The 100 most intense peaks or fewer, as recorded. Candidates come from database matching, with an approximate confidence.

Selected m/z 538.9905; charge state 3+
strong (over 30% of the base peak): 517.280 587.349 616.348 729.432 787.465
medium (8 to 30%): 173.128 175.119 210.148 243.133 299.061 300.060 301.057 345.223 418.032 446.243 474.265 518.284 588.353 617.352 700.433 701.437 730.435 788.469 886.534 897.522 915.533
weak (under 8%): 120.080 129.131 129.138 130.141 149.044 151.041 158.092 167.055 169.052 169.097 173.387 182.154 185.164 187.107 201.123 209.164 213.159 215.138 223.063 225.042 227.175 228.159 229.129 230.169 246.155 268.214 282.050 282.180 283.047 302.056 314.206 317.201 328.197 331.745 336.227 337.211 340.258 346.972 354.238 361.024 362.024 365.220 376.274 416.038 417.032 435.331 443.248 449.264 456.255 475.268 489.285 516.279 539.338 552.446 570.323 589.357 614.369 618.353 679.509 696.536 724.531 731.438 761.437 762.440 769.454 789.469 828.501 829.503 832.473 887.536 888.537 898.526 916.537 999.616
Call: [TMT6plex]-SEAVLVSLLEVAR
Match confidence: high
Modifications: a TMT 6/10/11-plex tag on the N-terminus
Elemental formula: C69[13C]4H128N17[15N]O22
Calculated monoisotopic mass: 1613.9555 Da
Precursor mass error: -3.6 ppm
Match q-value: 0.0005
Protein's organism: Drosophila melanogaster
Residues whose order the peaks leave open: none
Assigned peaks: 616.348 (b4), 729.432 (b5), 787.465 (y7), 517.280 (b3), 587.349 (y5), 474.265 (y4), 617.352 (b4 isotope), 588.353 (a4), 788.469 (y7 isotope), 897.522 (b7-H2O), 730.435 (b5 isotope), 700.433 (y6), 886.534 (y8), 345.223 (y3), 175.119 (y1), 446.243 (b2), 518.284 (b3 isotope), 173.128 (int(SL-CO)), 701.437 (a5), 915.533 (b7), 243.133 (int(LE)), 828.501 (b6), 887.536 (a7), 229.129 (y2-NH3), 489.285 (a3), 246.155 (y2), 898.526 (b7-H2O isotope), 475.268 (y4 isotope), 201.123 (int(SL)), 443.248 (int(SLLE)), 227.175 (int(LL)), 187.107 (int(VS)), 999.616 (y9), 589.357 (a4 isotope), 169.097 (int(VS-H2O)), 185.164 (int(VL-CO)), 456.255 (y4-H2O), 230.169 (cleaved tag), 328.197 (y3-NH3), 769.454 (y7-H2O), 829.503 (b6 isotope), 314.206 (int(SLL)), 731.438 (b5 2nd isotope), 317.201 (b1), 215.138 (int(LE-CO)), 129.138 (reporter), 916.537 (b7 isotope), 129.131 (reporter), 789.469 (y7 2nd isotope), 618.353 (b4 2nd isotope), 158.092 (y1-NH3), 130.141 (reporter), 888.537 (a7 isotope), 570.323 (y5-NH3), 213.159 (int(VL))

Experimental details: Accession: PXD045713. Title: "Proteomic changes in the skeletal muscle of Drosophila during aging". Source species: Drosophila melanogaster. Recorded for this sample: run type: fraction series; strain: w1118; material: thorax (skeletal muscle), male; mixed conditions: age 1 week and 8 weeks; fraction: 2. Proteins were digested with trypsin. The instrument was Orbitrap Fusion, and the fragmentation method was HCD.